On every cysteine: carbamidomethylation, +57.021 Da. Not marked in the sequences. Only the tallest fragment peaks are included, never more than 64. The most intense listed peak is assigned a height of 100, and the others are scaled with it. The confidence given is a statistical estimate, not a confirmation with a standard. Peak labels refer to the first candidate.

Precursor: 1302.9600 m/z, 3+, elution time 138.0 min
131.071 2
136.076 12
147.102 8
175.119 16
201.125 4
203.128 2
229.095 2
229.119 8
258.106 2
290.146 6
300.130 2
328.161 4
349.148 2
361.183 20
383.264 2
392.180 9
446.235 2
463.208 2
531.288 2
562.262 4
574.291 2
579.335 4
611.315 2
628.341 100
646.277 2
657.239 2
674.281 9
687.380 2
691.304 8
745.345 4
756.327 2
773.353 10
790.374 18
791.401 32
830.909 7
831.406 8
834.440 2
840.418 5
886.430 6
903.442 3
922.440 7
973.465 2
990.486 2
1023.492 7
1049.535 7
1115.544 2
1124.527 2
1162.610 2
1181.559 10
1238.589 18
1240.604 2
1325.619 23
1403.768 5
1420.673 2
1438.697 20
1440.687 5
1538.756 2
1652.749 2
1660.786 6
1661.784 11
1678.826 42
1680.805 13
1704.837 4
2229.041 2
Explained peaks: {"y(1)+ +R": 175.12, "y(2)+ +D": 290.15, "y(3)+ +A": 361.18, "y(5)+ +GI": 531.29, "y(6)+ +P": 628.34, "y(7)+ +Y": 791.40, "y(8)+ +M": 922.44, "y(9)+ +T": 1023.49, "y(10)+ +T": 1124.53, "y(11)+ +G": 1181.56, "y(12)+ +G": 1238.59, "y(13)+ +S": 1325.62, "y(14)+ +L": 1438.70, "b(13)++": 840.42, "y(6)-NH3+": 611.32, "y(14)-H2O+": 1420.67, "b(13)-H2O++": 831.41, "internal SI": 201.13, "internal NN": 229.10, "internal DI": 229.12, "internal ANN": 300.13, "internal NNV": 328.16, "internal YAN": 349.15, "internal DLY": 392.18, "imm. Y": 136.08}
Potential peptides:
#1 (+42.01)-YNSIMKCDIDIRKDLYANNVLSGGTTMYPGIADR | very likely, 90%
Calculated mass: 3905.8750 Da
Matched intensity: 60%
Bonds covered: 14 of 33
Neutral mass: 3905.858 Da

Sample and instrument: Species: Homo sapiens. Sample details: material: prostate tissue, FFPE radical prostatectomy; method: Super-SILAC spike-in standard, Q Exactive; extract: whole cell protein extract, FASP digest, SAX fractionation. The technique used to fragment the peptides was HCD.